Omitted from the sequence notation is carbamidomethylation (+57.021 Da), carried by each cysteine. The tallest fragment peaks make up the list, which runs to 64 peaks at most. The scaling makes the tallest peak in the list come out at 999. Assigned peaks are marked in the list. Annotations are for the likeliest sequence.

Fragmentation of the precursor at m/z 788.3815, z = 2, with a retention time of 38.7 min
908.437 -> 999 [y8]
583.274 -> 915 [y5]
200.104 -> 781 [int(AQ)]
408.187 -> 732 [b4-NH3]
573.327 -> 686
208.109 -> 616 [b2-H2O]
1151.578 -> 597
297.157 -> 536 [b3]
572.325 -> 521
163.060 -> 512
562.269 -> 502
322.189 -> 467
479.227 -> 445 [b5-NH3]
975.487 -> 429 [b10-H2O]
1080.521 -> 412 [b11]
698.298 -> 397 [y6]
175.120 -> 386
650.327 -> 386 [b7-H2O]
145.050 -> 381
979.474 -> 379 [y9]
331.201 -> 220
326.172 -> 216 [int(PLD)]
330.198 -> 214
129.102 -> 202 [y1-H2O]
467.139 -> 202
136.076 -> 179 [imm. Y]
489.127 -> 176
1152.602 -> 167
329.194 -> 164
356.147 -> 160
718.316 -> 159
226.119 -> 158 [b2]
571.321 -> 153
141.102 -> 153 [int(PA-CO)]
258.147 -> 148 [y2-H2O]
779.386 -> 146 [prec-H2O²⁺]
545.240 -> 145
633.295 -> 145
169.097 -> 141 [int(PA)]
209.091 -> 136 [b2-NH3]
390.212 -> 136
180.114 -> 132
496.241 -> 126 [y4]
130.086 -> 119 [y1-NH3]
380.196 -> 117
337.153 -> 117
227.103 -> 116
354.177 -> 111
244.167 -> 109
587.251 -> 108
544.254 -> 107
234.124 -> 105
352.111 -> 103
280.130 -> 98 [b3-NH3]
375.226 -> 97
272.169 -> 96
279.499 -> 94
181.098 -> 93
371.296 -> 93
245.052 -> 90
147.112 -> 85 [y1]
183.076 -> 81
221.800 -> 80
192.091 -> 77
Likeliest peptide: QPAQATAPLDSGYEK 90%
Formula: C68H106N18O25; Calculated monoisotopic mass: 1574.7577 Da; Precursor mass error: -5.8 ppm; Precursor neutral mass: 1574.748 Da; Residues whose order the peaks leave open: Q1-P2, Q4-T6, P8-L9, G12-E14

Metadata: Species of origin: Homo sapiens. The spectra were recorded with HCD fragmentation.